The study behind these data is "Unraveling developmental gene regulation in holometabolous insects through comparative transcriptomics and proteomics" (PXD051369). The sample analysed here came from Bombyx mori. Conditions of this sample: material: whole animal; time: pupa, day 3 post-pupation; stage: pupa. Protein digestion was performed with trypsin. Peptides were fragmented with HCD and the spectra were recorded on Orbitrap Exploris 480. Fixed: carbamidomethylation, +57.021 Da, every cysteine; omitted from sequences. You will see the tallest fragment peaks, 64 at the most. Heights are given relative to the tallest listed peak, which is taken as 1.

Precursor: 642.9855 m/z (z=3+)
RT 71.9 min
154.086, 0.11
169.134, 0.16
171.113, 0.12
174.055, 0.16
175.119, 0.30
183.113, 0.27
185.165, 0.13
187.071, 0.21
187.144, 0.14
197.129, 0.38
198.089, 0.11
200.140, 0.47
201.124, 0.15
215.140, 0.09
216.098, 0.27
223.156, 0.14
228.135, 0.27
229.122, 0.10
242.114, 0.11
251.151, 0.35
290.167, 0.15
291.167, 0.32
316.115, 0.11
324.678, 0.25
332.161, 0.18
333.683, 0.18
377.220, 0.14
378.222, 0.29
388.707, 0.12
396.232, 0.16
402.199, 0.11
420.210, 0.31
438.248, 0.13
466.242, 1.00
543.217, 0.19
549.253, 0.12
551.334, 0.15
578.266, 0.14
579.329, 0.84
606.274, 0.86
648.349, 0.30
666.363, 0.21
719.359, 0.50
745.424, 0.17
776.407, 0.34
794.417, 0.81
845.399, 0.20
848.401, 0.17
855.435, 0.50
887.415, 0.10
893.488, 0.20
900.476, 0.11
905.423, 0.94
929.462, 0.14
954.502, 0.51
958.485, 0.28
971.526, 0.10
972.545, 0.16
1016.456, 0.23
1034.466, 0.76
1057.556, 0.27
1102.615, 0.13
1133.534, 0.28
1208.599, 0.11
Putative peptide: HLSGAISQVEGELGEEGSK (confidence 99%)
Chemical formula: C80H131N23O32
Cleavages seen: 13 of 18
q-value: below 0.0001
From protein: Uncharacterized protein (A0A8R2M5H8)
Protein positions: 67-85
Organism: Bombyx mori
Measured neutral mass: 1925.935 Da
Residues whose order the peaks leave open: H1-L2, S3-A5, G17-K19
Annotated peaks:
- 171.113: LG internal
- 183.113: LS-H2O internal
- 187.071: EG internal
- 198.089: SQ-H2O internal
- 200.140: QV-CO internal
- 201.124: LS internal
- 216.098: SQ internal
- 223.156: a2
- 228.135: QV internal
- 251.151: b2
- 290.167: b6^2
- 291.167: y3
- 316.115: EGE internal
- 324.678: b7-H2O^2
- 333.683: b7^2
- 388.707: b8-H2O^2
- 402.199: y4-H2O
- 420.210: y4
- 438.248: a5
- 466.242: b5
- 549.253: y5
- 551.334: a6
- 579.329: b6
- 606.274: y6
- 648.349: b7-H2O
- 666.363: b7
- 719.359: y7
- 776.407: b8-H2O
- 794.417: b8
- 848.401: y8
- 887.415: y9-H2O
- 893.488: b9
- 905.423: y9
- 1016.456: y10-H2O
- 1034.466: y10
- 1133.534: y11
- 1208.599: b12